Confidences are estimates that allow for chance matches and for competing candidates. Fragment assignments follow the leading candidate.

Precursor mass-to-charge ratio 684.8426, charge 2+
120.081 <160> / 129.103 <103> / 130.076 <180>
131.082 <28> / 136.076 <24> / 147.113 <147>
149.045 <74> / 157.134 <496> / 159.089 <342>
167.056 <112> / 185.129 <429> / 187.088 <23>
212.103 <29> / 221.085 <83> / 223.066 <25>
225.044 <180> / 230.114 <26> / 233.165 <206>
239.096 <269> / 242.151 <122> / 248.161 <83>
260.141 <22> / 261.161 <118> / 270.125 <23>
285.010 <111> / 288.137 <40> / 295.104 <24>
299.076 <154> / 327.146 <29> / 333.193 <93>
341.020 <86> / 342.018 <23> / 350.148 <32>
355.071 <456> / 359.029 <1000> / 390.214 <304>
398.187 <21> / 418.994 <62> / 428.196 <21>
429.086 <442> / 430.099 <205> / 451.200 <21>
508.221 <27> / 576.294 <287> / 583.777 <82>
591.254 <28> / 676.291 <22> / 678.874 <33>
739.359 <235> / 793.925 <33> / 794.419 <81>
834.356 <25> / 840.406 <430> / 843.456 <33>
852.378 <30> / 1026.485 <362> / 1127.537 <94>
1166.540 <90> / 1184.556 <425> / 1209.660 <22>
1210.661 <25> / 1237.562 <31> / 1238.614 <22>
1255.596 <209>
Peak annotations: y1-H2O+ 129.103, Imm-Y 136.076, y1+ 147.113, a2+ 157.134, Imm-W 159.089, b2+ 185.129, internal AGT-H2O 212.103, internal AGT 230.114, b3+ 242.151, internal TW-CO 260.141, internal TW-H2O 270.125, internal TW 288.137, y2+ 333.193, y3+ 390.214, internal WTY 451.200, internal TYWG 508.221, y4+ 576.294, y9-H2O++ 583.777, y5+ 739.359, y6+ 840.406, y7+ 1026.485, y8+ 1127.537, y9-H2O+ 1166.540, y9+ 1184.556, y10+ 1255.596
Leading candidate: LAGTWTYWGWK (confidence 0.99)
Mods: none; Chemical formula: C69H89N15O15; Monoisotopic mass: 1367.6663 Da; Bonds covered: 10 of 10; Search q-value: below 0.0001; From protein: Vitamin B12-dependent ribonucleotide reductase (BruAb1_1048, Q57D87); Position in protein: 116-126; Species: Brucella abortus; Neutral mass: 1367.671 Da; Order not fixed by the main ion series: none

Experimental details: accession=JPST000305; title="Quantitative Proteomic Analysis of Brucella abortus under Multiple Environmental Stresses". Source species: Brucella abortus. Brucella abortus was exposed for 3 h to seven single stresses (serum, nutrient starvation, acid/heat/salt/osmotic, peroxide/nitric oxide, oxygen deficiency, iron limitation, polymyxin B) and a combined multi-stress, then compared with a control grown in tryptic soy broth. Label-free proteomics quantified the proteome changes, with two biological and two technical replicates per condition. The sample: strain: 104-M; material: cells. Proteins were subjected to digestion with trypsin. Analysis was carried out on Q Exactive.